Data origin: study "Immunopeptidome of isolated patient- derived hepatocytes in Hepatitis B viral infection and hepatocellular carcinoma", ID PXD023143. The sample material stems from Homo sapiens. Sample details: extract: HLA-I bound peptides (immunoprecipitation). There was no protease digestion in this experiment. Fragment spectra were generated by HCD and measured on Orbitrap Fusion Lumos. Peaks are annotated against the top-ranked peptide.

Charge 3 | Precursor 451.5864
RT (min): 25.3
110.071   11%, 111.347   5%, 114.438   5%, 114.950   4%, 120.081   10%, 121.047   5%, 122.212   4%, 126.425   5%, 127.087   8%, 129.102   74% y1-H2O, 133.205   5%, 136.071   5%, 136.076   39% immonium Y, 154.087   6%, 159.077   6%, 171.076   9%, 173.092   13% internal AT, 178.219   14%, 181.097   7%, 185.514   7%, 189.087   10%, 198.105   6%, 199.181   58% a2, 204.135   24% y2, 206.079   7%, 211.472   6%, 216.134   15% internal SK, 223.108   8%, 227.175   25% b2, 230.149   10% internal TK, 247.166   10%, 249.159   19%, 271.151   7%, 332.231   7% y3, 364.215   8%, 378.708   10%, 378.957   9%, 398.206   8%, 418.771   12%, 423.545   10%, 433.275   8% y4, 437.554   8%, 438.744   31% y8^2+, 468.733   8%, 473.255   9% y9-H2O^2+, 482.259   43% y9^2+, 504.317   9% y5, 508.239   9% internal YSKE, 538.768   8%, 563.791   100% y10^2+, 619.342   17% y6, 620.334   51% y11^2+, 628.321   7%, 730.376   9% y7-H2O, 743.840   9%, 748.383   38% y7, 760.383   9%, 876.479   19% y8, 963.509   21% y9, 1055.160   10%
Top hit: ILYSKEDATKGK
Confidence in the match: 0.99
Lower-ranked matches: none in contention
Modified residues: none
Calculated monoisotopic mass: 1351.7347 Da
Precursor error: +1.9 ppm
Bonds covered: 10 of 11
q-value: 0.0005
Protein match: Transmembrane emp24 domain-containing protein 10 (TMED10, P49755)
Position in protein: 83-94
Species: Homo sapiens
Measured neutral mass: 1351.737 Da
Residues whose order the peaks leave open: G11-K12